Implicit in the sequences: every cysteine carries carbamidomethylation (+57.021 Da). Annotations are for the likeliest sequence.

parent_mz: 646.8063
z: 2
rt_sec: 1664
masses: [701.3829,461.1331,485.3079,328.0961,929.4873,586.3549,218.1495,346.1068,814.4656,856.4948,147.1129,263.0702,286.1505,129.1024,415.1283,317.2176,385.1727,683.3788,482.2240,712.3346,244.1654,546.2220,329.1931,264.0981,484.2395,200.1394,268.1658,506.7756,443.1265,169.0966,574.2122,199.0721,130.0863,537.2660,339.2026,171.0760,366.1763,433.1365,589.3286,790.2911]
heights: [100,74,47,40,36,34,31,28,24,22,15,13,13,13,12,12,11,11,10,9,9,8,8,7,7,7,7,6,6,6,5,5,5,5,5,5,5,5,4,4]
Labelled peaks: 147.1129 (y1 +K); 218.1495 (y2 +A); 317.2176 (y3 +V); 485.3079 (y5 +PA); 586.3549 (y6 +T); 701.3829 (y7 +D); 814.4656 (y8 +I); 929.4873 (y9 +D); 129.1024 (y1-H2O); 130.0863 (y1-NH3); 200.1394 (y2-H2O); 199.0721 (b2-H2O); 346.1068 (b3-H2O); 461.1331 (b4-H2O); 574.2122 (b5-H2O); 790.2911 (b7-H2O); 169.0966 (internal PA); 263.0702 (internal M[Oxidation]D); 268.1658 (internal PAV); 339.2026 (internal PAVA); 385.1727 (internal DTPA)
ID: ESM[Oxidation]DIDTPAVAK
Match confidence: high
Elemental formula: C53H89N13O22S; Monoisotopic mass: 1291.5966 Da; Share of listed intensity explained: 72%; Organism: Sordaria macrospora; Precursor neutral mass: 1291.598 Da; Order not shown by the fragments: E1-M3, P8-A9

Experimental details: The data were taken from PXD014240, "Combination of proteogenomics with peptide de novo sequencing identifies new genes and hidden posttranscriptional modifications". Taxonomy: Sordaria macrospora. Sample details: strain: R19027 (wild type); genotype: wild type; genome: PRJNA391581; material: mycelium; time: 7 days; medium: BMM liquid medium; method: trypsin digestion, pH 8. The enzyme used for digestion was trypsin.